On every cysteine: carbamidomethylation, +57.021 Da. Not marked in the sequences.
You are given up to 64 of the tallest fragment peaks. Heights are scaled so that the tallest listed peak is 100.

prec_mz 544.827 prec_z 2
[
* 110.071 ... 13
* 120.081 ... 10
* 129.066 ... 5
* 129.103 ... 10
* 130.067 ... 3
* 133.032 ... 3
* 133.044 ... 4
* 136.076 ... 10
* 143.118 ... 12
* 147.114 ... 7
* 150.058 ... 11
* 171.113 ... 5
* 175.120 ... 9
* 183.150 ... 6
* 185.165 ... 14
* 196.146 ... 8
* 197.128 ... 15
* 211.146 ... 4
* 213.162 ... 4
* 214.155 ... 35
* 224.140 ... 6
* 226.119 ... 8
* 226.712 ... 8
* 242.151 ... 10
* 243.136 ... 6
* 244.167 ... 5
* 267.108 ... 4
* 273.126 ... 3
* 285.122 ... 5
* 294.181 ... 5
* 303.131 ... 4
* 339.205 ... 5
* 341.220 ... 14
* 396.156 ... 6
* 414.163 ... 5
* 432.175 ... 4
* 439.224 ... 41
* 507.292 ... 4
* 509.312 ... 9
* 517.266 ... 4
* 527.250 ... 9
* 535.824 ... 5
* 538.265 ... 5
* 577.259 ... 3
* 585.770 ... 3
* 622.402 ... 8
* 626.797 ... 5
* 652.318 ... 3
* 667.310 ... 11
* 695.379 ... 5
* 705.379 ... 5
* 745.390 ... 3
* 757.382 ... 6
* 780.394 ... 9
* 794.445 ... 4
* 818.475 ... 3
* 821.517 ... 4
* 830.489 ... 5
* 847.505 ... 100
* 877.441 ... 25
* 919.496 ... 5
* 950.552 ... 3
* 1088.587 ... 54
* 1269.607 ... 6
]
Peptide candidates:
1. QIPQLPAPPK [99%]
Mods: none
Elemental formula: C51H85N13O13
Backbone bonds with an ion: 7 of 9
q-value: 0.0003
From protein: MICOS complex subunit MIC13 (MICOS13, Q5XKP0)
Location: 66-75
Precursor neutral mass: 1087.639 Da
Assigned peaks: y1-H2O 129.10, y1 147.11, a2 214.16, b2-H2O 224.14, b2 242.15, y2 244.17, b3 339.21, y3 341.22, internal PQLPA 507.29, y5 509.31, parent-H2O 2+ 535.82, y6 622.40, y8-NH3 830.49, y8 847.51

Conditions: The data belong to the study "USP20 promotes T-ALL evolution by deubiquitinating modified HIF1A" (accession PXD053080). This one is from Homo sapiens. Experimental condition: material: cell lysate immunoprecipitate; genotype: USP20-Flag overexpression; treatment: anti-Flag (USP20-Flag) pull-down. Proteolysis: trypsin. Data acquired on Orbitrap Exploris 480. Fragments with a clear isotope pattern were recalculated as singly charged ions.